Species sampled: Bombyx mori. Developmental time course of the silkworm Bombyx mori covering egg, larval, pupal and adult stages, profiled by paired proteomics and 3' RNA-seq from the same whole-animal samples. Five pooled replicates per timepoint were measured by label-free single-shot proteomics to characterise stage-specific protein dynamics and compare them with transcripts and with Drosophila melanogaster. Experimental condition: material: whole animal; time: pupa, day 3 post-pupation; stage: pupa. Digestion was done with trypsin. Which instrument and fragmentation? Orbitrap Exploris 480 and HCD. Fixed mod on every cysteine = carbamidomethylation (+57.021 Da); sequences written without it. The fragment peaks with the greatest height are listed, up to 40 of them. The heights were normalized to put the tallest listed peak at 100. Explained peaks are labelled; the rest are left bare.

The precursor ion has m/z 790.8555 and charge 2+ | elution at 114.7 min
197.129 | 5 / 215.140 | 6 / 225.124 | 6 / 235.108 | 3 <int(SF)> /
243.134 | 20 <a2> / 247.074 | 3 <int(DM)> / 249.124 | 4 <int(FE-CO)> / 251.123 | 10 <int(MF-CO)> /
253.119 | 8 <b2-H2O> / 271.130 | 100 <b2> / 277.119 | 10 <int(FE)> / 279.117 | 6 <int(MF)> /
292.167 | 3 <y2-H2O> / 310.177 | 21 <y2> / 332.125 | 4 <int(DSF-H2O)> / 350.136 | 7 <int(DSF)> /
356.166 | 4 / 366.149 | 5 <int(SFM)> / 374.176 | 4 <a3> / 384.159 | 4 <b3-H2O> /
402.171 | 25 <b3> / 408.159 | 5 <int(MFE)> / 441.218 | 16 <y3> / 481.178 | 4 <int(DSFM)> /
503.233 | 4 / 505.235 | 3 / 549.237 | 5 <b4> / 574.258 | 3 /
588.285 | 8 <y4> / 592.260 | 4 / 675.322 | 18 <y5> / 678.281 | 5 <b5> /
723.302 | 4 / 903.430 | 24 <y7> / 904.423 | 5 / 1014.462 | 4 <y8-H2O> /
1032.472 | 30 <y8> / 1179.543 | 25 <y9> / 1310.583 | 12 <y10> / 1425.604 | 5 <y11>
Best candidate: (+42.01)-LDMFELDSFMYK (confidence 85%) / another sequence or form (confidence 15%)
Mods: acetylation on the N-terminus
Calculated mass: 1579.6939 Da
Precursor mass error: +1.6 ppm
Intensity explained: 90%
Cleavages seen: 9 of 11
Neutral mass: 1579.696 Da